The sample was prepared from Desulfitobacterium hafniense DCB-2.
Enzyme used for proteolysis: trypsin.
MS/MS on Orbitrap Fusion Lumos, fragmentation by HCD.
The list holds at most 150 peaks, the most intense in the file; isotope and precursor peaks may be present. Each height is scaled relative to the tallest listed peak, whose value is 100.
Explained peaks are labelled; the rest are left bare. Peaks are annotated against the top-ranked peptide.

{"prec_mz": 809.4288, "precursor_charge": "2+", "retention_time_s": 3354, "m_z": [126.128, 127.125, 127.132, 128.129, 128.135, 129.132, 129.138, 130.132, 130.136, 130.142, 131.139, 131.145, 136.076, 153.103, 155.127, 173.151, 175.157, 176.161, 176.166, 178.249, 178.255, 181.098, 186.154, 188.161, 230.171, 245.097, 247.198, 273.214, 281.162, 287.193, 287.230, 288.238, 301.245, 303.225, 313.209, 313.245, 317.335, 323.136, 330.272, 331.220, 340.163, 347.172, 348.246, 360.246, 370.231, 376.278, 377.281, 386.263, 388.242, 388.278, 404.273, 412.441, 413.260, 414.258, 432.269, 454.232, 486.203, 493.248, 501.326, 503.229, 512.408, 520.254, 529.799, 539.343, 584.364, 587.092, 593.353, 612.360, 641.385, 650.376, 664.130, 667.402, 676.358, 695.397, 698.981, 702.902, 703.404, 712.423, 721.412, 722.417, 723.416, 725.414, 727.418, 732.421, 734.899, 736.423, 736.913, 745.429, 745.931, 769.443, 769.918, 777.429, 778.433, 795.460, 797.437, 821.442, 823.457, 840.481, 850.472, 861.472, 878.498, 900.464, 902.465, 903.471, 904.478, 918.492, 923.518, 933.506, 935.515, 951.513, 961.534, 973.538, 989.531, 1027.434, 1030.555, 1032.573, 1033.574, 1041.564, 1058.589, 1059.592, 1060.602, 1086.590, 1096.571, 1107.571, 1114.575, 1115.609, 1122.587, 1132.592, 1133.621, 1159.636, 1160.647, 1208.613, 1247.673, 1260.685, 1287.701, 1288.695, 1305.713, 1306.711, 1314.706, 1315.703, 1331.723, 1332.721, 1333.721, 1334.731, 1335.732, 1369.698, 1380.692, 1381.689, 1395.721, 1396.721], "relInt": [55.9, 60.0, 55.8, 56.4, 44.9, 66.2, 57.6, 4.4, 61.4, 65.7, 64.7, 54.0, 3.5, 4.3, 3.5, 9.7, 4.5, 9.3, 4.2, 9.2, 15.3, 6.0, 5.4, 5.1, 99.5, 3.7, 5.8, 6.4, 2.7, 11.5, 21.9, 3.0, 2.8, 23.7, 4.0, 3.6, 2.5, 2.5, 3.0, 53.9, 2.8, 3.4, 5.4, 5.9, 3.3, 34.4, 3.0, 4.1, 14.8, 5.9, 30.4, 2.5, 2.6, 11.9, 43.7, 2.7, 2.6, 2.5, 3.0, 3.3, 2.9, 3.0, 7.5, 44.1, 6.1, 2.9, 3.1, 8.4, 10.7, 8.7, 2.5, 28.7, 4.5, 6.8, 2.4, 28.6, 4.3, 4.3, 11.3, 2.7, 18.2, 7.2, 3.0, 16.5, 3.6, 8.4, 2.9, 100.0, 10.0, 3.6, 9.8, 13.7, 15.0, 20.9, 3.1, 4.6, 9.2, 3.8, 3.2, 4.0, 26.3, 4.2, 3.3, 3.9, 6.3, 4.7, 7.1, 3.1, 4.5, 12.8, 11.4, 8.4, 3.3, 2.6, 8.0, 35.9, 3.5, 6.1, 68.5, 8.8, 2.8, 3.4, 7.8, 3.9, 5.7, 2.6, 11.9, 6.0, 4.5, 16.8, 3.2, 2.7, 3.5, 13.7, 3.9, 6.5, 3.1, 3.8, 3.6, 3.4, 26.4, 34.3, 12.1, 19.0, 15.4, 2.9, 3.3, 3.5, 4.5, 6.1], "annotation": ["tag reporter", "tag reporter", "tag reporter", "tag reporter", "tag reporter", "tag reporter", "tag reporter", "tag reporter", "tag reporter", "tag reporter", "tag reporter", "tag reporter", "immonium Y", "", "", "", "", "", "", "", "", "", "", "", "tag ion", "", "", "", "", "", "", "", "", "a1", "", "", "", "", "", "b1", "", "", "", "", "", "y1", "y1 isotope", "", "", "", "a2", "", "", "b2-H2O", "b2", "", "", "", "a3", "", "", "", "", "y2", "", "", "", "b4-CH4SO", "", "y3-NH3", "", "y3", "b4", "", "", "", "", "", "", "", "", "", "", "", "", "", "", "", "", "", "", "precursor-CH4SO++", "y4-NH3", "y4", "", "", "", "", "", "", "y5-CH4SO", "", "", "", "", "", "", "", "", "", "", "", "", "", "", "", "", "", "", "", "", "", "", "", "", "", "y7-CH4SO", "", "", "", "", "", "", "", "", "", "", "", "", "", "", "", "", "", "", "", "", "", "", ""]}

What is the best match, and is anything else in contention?
(tmt)-TTPM(ox)M(ox)QQYK(tmt) (confidence 0.99)

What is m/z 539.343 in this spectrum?
The signal at m/z 539.343 corresponds to y2, namely the last 2 residues (YK), charge 1+.